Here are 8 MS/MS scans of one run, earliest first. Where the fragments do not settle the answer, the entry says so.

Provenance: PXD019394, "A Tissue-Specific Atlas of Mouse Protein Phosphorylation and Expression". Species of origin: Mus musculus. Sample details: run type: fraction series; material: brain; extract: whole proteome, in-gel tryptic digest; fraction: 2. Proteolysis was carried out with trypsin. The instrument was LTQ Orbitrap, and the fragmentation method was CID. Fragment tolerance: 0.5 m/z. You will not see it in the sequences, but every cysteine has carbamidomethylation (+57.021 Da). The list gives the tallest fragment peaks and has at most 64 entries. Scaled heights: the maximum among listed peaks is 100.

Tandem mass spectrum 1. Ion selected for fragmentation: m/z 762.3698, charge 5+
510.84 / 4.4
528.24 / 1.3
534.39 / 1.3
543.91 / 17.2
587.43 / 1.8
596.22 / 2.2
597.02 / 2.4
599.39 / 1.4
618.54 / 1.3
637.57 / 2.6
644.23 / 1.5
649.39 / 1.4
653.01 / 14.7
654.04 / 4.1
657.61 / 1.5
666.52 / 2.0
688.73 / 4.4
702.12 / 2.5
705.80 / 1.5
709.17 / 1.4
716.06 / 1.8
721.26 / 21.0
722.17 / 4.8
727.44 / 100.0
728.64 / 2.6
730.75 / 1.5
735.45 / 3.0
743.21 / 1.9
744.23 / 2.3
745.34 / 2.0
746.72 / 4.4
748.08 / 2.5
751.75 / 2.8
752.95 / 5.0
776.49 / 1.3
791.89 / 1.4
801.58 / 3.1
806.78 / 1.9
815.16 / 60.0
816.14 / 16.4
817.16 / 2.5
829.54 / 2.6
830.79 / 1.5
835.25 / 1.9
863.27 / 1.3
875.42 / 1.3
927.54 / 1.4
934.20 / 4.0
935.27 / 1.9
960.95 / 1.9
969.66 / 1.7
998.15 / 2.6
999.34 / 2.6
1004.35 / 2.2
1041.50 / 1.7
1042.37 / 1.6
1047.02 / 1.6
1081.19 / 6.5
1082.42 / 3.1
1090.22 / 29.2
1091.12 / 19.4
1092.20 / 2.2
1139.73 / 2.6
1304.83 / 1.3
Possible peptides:
1. SDVTHHVVTSQLPQVPSGAGSRPVGEQEEEEYETK via the M+1 peak: probable, 90%
Formula: C161H252N46O61
Fragment annotation:
  653.01 b12++
  721.26 y20-H2O+++
  727.44 y20+++
  735.45 y12++
  815.16 b15++
  1090.22 y20++ or y30+++
  1139.73 y21++

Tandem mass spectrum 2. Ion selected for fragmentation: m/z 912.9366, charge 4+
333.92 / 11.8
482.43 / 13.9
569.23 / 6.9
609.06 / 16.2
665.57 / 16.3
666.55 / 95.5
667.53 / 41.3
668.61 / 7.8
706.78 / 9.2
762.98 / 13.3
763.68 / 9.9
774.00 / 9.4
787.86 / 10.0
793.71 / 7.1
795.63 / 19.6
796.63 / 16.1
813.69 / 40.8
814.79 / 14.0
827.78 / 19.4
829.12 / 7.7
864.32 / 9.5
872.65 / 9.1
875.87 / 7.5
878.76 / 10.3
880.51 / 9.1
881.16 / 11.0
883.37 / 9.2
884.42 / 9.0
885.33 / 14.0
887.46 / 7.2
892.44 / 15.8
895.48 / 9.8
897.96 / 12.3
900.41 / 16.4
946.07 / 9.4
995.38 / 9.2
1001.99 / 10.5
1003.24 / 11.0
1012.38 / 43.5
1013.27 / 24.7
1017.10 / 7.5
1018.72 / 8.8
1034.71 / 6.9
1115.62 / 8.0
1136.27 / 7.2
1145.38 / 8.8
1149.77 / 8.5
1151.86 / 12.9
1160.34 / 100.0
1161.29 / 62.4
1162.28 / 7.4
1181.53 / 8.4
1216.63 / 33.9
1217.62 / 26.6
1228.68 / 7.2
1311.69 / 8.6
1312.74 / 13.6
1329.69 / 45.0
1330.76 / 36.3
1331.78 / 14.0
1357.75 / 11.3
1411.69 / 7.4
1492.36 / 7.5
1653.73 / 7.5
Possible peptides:
1. QISIDESENAELPQAPEAENSTEQELEPSPPLR via the M+1 peak: uncertain, 40%
2. QISIDESENAELPQAPEAEN[+0.9840]STEQELEPSPPLR: outside chance, 10%
3. QISIDESENAELPQAPEAENSTEQ[+0.9840]ELEPSPPLR: outside chance, 5%
Fragment annotation, assuming the first:
  333.92 y6++
  482.43 y4
  609.06 b11++
  665.57 b12++
  666.55 y6
  667.53 y6 isotope
  795.63 y7
  813.69 b15++
  1003.24 y18-H2O++
  1012.38 y18++
  1160.34 y21++
  1216.63 b11
  1217.62 b11 isotope
  1311.69 b12-H2O
  1312.74 b12-NH3
  1329.69 b12
  1330.76 b12 isotope

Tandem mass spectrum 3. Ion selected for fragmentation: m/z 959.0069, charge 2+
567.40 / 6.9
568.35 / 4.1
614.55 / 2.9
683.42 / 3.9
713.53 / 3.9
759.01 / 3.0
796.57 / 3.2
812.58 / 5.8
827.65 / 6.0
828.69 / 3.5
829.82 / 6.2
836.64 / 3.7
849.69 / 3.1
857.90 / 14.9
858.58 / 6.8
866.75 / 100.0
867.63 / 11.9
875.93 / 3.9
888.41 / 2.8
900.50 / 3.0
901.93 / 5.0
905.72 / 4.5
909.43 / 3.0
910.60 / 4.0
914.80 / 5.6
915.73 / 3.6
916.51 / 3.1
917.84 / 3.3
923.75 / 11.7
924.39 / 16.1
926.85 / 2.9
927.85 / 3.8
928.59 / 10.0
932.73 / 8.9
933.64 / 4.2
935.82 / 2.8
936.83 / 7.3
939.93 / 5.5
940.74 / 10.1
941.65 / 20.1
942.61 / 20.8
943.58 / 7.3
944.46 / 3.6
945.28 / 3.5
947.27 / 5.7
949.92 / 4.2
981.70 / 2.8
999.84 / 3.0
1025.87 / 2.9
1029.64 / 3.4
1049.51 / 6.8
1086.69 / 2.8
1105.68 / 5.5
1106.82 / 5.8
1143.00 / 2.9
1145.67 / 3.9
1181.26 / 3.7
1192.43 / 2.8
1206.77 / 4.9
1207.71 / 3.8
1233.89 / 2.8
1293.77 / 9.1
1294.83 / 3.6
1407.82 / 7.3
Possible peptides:
1. NAPNLNSTYN[+0.9840]NVLQLIK: uncertain, 55%
2. NAPNLNSTYNN[+0.9840]VLQLIK: uncertain, 40%
These differ only in where the modification sits.
Fragment annotation, assuming the first:
  614.55 y5
  683.42 a7
  713.53 y6
  812.58 b8
  827.65 y7
  828.69 y7 isotope
  866.75 y15++
  942.61 y8
  943.58 y8 isotope
  1105.68 y9
  1206.77 y10
  1207.71 y10 isotope
  1293.77 y11
  1294.83 y11 isotope
  1407.82 y12

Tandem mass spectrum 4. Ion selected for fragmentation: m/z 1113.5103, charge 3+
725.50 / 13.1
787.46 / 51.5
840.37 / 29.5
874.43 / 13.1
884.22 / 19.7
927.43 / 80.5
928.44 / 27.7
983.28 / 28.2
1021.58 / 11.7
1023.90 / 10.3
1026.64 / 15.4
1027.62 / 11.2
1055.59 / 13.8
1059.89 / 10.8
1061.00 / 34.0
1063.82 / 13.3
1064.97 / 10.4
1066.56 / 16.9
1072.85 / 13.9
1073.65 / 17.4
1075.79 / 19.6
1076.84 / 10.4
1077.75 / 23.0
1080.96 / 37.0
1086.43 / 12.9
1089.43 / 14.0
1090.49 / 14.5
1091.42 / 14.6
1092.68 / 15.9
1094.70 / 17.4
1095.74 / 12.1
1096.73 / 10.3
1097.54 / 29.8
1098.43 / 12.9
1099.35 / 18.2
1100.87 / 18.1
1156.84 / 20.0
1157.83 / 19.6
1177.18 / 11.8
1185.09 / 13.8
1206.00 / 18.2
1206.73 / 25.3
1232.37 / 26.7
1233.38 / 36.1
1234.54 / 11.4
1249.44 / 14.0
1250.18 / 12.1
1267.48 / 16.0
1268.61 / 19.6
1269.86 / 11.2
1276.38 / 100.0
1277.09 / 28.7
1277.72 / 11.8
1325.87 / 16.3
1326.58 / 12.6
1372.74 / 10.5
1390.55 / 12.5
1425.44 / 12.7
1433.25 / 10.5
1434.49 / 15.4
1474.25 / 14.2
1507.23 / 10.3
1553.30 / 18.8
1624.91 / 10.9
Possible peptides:
1. DESDLQVSPQDGTLSAVAQ[+0.9840]EGLAVSDSSEGMSK: uncertain, 55%
2. DESDLQVSPQDGTLSAVAQEGLAVSDSSEGMSK via the M+1 peak: outside chance, 25%
3. DESDLQVSPQ[+0.9840]DGTLSAVAQEGLAVSDSSEGMSK: outside chance, 10%
The extra dalton could be deamidation or an isotope peak.
Fragment annotation, assuming the first:
  725.50 y7
  787.46 b7
  840.37 y8
  874.43 b8
  884.22 y18++
  927.43 y9
  928.44 y9 isotope
  1097.54 y11
  1098.43 y11 isotope
  1206.73 b24++
  1233.38 y25++
  1250.18 b25++
  1276.38 y26++
  1390.55 y28++
  1553.30 b31++

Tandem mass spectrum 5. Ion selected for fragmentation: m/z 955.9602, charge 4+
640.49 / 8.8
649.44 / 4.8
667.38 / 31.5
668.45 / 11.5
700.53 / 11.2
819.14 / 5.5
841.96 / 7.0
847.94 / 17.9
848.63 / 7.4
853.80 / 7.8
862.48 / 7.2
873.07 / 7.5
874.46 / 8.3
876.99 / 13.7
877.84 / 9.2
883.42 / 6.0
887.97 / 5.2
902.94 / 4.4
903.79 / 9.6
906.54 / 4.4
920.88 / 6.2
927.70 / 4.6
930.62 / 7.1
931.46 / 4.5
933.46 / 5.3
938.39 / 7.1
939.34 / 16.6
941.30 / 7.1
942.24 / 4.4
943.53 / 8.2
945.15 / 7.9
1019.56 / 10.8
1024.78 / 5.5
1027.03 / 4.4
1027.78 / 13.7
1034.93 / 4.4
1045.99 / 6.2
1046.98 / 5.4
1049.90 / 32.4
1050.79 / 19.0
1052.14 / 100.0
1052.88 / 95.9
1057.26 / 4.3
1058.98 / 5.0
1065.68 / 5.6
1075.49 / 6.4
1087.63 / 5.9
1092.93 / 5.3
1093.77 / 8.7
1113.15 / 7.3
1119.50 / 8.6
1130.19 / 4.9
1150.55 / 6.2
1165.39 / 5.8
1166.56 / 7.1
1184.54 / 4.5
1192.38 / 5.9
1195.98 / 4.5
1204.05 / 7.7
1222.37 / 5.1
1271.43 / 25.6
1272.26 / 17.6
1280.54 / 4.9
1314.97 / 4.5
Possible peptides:
1. HESNQAPPSPFSPDGSSPLLQMPAEFFHPAVSASQK via the M+1 peak: favoured, 70%
Fragment annotation:
  640.49 b12++
  667.38 b6
  668.45 b6 isotope
  847.94 y24+++
  876.99 y25+++
  1019.56 y29+++
  1049.90 y19++
  1052.14 y30+++
  1087.63 b21++
  1271.43 y24++

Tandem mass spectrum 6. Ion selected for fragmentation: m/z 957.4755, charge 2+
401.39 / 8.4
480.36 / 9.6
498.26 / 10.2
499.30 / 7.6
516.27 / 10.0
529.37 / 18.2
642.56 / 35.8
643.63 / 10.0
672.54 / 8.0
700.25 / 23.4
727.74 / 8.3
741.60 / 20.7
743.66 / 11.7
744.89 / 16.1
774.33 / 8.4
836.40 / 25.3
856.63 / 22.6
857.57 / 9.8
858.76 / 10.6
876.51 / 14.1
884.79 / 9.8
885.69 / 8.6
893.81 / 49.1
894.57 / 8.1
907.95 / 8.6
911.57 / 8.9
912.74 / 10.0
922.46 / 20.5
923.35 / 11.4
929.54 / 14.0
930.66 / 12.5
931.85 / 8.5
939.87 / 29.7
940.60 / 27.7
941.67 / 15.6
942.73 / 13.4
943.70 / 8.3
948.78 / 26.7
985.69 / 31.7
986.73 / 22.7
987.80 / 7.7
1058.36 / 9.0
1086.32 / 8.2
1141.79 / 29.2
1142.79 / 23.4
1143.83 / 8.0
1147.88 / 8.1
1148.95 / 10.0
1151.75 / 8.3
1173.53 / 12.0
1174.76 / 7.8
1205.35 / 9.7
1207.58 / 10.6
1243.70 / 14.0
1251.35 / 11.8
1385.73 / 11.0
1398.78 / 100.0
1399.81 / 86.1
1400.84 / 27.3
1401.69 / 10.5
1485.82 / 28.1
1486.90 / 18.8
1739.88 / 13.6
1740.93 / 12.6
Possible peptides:
1. AGN[+0.9840]GQSPCGVEDVLQLLR: favoured, 75%
2. AGNGQ[+0.9840]SPCGVEDVLQLLR: outside chance, 15%
These differ only in where the modification sits.
Fragment annotation, assuming the first:
  401.39 y3
  498.26 b6-H2O
  516.27 b6
  529.37 y4
  642.56 y5
  643.63 y5 isotope
  700.25 y12++
  741.60 y6
  743.66 y13++
  856.63 y7
  857.57 y7 isotope
  893.81 y16++
  929.54 b10
  948.78 p-H2O++
  985.69 y8
  986.73 y8 isotope
  1141.79 y10
  1142.79 y10 isotope
  1173.53 b12
  1385.73 b14
  1398.78 y12
  1399.81 y12 isotope
  1485.82 y13
  1486.90 y13 isotope
  1739.88 b17
  1740.93 b17 isotope

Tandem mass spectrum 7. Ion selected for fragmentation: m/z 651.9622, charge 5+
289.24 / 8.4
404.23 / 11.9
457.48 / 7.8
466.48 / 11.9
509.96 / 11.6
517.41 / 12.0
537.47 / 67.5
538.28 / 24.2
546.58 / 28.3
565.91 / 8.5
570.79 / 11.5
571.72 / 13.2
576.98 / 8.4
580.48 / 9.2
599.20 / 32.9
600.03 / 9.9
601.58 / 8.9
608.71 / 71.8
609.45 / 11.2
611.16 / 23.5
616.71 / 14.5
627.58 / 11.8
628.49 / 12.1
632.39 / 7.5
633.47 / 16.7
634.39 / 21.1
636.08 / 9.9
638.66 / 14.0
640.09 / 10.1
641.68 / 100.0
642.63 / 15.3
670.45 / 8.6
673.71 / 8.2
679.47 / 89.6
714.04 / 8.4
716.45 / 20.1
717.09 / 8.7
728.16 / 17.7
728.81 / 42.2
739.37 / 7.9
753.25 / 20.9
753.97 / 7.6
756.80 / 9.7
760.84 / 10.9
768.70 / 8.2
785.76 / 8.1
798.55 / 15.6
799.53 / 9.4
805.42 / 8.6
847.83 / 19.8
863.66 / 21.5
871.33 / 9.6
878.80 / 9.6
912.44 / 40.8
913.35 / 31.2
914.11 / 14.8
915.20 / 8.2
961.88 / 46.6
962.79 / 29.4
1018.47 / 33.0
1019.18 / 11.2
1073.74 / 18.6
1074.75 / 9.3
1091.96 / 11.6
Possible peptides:
1. AIVTHSIHSAIHSIGGIQVLFPLFAQLDNR via the M+1 peak: favoured, 65%
2. AIVTHSIHSAIHSIGGIQ[+0.9840]VLFPLFAQLDNR: outside chance, 35%
The extra dalton could be deamidation or an isotope peak.
Fragment annotation, assuming the first:
  289.24 y2
  404.23 y3
  517.41 y4
  537.47 y9++
  565.91 b11++ or b17+++
  608.71 b18+++
  609.45 b6
  611.16 y10++
  641.68 b19+++
  679.47 b20+++
  716.45 y6
  753.97 b15-H2O++
  863.66 y7
  912.44 b18++
  961.88 b19++
  1018.47 b20++
  1073.74 y9
  1074.75 y9 isotope
  1091.96 b21++

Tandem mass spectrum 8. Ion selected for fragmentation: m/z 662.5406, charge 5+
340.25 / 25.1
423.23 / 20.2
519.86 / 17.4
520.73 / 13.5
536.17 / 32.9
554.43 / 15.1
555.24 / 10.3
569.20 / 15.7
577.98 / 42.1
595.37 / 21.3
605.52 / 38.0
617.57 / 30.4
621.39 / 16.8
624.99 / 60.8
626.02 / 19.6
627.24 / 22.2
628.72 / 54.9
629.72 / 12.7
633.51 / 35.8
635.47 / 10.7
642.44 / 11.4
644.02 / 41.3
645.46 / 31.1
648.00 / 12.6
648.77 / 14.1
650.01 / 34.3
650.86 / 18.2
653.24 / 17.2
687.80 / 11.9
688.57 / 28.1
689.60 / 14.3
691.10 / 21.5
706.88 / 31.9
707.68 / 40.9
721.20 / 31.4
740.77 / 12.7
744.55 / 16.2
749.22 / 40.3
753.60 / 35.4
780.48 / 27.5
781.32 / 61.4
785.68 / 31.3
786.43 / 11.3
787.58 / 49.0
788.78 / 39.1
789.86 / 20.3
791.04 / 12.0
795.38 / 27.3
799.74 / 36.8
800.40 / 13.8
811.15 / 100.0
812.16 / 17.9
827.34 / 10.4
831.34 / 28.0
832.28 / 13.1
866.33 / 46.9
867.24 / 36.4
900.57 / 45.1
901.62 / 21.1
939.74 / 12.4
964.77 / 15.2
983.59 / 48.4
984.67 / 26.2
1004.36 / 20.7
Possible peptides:
1. IGQEMVQQHLSEPVATFFQVFSHLHELR via the M+1 peak: probable, 85%
Formula: C150H227N41O42S
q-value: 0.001
Fragment annotation:
  519.86 y8++
  554.43 y4
  633.51 y10++
  691.10 b12++
  964.77 y16++ or b25+++